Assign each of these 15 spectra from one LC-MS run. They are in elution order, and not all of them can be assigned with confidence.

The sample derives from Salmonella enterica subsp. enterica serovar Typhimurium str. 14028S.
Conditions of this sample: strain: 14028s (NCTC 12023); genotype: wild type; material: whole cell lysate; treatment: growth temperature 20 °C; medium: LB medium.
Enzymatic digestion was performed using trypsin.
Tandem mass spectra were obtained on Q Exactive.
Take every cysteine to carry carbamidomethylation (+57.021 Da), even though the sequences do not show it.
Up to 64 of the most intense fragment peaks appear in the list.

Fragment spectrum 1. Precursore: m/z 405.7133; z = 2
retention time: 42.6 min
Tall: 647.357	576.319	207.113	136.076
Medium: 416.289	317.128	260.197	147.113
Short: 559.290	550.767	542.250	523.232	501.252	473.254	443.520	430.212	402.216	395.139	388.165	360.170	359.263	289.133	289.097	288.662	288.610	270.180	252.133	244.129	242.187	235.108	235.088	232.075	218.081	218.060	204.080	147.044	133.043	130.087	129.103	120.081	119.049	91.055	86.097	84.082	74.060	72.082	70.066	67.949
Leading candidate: YACGVIK
How sure: firm
Bond coverage: 6 of 6
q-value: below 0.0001
Labelled peaks:
- y1, 147.11
- y2, 260.20
- y3, 359.26
- y4, 416.29
- y5, 576.32
- y5++, 288.66
- y6, 647.36
- b2, 235.11
- b3, 395.14
- y1-H2O, 129.10
- y1-NH3, 130.09
- y2-H2O, 242.19
- y5-NH3, 559.29
- a2, 207.11
- internal AC-CO, 204.08
- internal CG, 218.06
- internal AC, 232.08
- internal GVI, 270.18
- internal ACG, 289.10
- internal CGV, 317.13
- internal ACGV, 388.17
- internal CGVI, 430.21
- imm. V, 72.08
- imm. K-NH3, 84.08
- imm. L/I, 86.10
- imm. C(cam), 133.04
- imm. Y, 136.08

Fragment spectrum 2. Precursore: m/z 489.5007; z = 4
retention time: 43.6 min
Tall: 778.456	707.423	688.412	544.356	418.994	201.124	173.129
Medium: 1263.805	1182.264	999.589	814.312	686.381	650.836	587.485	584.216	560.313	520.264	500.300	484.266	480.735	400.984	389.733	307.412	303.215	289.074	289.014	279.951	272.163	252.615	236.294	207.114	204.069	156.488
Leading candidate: AADSCHVSQPTLSGQIRK
How sure: good
Bond coverage: 5 of 17
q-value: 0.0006
Labelled peaks:
- y2, 303.22
- y4, 544.36
- y6, 688.41
- y9, 999.59
- y9++, 500.30
- y13+++, 484.27

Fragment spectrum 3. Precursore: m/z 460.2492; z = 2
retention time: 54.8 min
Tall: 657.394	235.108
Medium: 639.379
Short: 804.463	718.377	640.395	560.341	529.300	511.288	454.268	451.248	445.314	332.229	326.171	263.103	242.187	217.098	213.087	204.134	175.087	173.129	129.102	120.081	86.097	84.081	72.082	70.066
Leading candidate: DFPDLKGK
How sure: firm
Bond coverage: 6 of 7
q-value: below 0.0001
Labelled peaks:
- y2, 204.13
- y3, 332.23
- y4, 445.31
- y5, 560.34
- y6, 657.39
- y7, 804.46
- b2, 263.10
- y1-H2O, 129.10
- y6-H2O, 639.38
- a2, 235.11
- parent-H2O++, 451.25
- internal PD, 213.09
- internal LK, 242.19
- internal PDL, 326.17
- internal PDLK, 454.27
- internal PDLKG, 511.29
- imm. P, 70.07
- imm. K-NH3, 84.08
- imm. L/I, 86.10
- imm. F, 120.08

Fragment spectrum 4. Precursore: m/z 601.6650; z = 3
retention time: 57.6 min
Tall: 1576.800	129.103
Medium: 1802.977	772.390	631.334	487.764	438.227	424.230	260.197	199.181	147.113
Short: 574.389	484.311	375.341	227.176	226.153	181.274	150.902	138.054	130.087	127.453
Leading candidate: LLKETLDEEKQTDLK
How sure: good
Bond coverage: 4 of 14
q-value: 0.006
Labelled peaks:
- y1, 147.11
- y2, 260.20
- y13, 1576.80
- b2, 227.18
- b4, 484.31
- b13++, 772.39
- y1-H2O, 129.10
- y1-NH3, 130.09
- a2, 199.18
- parent, 1802.98

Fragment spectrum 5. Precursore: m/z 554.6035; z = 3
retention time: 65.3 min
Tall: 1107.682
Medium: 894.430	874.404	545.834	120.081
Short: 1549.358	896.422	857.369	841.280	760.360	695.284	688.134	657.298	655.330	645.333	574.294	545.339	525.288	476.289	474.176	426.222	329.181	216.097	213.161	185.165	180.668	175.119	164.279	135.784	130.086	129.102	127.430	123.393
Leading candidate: SGAMAGTVLNDANNQAK
How sure: good
Bond coverage: 5 of 16
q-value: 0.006
Labelled peaks:
- y5, 574.29
- y6, 645.33
- y7, 760.36
- y8, 874.40
- b3, 216.10
- y1-H2O, 129.10
- y1-NH3, 130.09
- y3-NH3, 329.18
- y8-NH3, 857.37
- b8-H2O, 657.30

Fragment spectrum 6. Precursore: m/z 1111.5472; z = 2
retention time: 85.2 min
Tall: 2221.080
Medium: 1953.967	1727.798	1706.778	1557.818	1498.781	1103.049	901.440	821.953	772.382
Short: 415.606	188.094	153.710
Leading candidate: GDLSEYSVIQTKEPLDNEGK
How sure: tentative
Labelled peaks:
- y7, 772.38
- y8, 901.44
- y14, 1557.82
- parent-NH3++, 1103.05

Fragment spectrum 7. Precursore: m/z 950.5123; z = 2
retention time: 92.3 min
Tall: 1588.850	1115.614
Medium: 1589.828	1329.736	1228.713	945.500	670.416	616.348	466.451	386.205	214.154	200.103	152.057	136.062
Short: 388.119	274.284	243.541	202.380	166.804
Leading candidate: QINSQTLGLDTLNVQQK
How sure: good
Bond coverage: 5 of 16
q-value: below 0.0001
Labelled peaks:
- y5, 616.35
- y8, 945.50
- y10, 1115.61
- y11, 1228.71
- y12, 1329.74
- y3-NH3, 386.21
- a2, 214.15

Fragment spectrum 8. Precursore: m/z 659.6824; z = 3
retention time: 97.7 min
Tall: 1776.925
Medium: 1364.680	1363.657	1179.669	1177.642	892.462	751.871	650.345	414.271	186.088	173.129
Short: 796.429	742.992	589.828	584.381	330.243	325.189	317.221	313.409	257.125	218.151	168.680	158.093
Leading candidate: SLGEDSYRDLSGIGIPVAK
How sure: good
Bond coverage: 5 of 18
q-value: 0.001
Labelled peaks:
- y2, 218.15
- y3, 317.22
- y4, 414.27
- y6, 584.38
- y17, 1776.93
- a2, 173.13

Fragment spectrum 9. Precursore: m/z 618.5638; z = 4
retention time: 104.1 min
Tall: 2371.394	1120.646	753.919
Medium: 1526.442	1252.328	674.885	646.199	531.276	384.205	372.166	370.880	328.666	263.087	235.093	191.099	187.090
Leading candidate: MMLFDEPTSALDPELRHEVLK
How sure: tentative
Labelled peaks:
- y9, 1120.65
- y11++, 674.89
- y13++, 753.92
- b2, 263.09
- a2, 235.09

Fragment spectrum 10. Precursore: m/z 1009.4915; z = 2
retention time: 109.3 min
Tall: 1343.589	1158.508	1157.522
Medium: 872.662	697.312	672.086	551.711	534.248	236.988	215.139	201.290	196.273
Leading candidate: ITLSFIGEPEYAYSQDGK
How sure: good
Bond coverage: 5 of 17
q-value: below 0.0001
Labelled peaks:
- y5, 534.25
- y6, 697.31
- y10, 1157.52
- y12, 1343.59
- b2, 215.14

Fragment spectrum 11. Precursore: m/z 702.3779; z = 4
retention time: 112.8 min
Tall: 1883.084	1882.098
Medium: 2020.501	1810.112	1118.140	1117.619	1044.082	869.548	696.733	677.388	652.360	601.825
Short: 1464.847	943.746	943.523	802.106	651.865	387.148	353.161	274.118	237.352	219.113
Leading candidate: SDPSWFGFPITLKETSGVNRVELVK
How sure: tentative
Labelled peaks:
- y17, 1883.08
- y18+++, 677.39
- y19++, 1044.08
- y20++, 1117.62
- b4, 387.15
- internal SW, 274.12

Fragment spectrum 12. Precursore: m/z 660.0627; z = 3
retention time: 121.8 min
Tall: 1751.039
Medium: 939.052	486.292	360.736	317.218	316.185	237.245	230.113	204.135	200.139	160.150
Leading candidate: NIGPAGLTLVIVREDLLGK
How sure: tentative
Labelled peaks:
- y2, 204.14
- y3, 317.22
- y17, 1751.04
- a2, 200.14

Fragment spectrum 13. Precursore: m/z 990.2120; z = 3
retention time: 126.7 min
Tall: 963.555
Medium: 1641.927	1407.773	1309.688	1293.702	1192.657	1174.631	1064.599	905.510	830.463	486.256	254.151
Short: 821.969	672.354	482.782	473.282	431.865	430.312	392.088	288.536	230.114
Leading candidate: VSDLGLSPTLSAPAPGVLTQTPGTITSFLK
How sure: tentative
Labelled peaks:
- y9, 963.56
- y10, 1064.60
- y11, 1192.66
- y12, 1293.70
- y16++, 830.46
- b7, 672.35
- b14, 1309.69
- y11-H2O, 1174.63
- y16-H2O, 1641.93
- y18-H2O++, 905.51
- internal TQ, 230.11
- internal PGV, 254.15

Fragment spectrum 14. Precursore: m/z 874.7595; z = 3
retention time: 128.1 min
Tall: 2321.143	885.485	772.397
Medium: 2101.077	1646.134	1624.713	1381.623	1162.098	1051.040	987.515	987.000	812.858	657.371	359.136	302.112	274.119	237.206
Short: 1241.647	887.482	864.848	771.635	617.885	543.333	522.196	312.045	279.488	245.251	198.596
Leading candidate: DWGYQLARDEFGGELIDGGPWLK
How sure: good
Bond coverage: 10 of 22
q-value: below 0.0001
Labelled peaks:
- y4, 543.33
- y6, 657.37
- y7, 772.40
- y8, 885.49
- y12, 1241.65
- y18++, 987.00
- y19, 2101.08
- y19++, 1051.04
- y21, 2321.14
- b2, 302.11
- b3, 359.14
- b4, 522.20
- b11, 1381.62
- b14, 1624.71
- b14++, 812.86
- a2, 274.12

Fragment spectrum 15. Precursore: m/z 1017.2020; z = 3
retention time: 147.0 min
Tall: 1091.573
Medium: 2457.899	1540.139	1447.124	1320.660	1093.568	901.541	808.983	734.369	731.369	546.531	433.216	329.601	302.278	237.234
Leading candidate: FADVAQVPILANITEFGATPLFTTDELR
How sure: tentative
Labelled peaks:
- y6, 734.37
- y9, 1091.57
- y12, 1320.66
- b4, 433.22
- b7, 731.37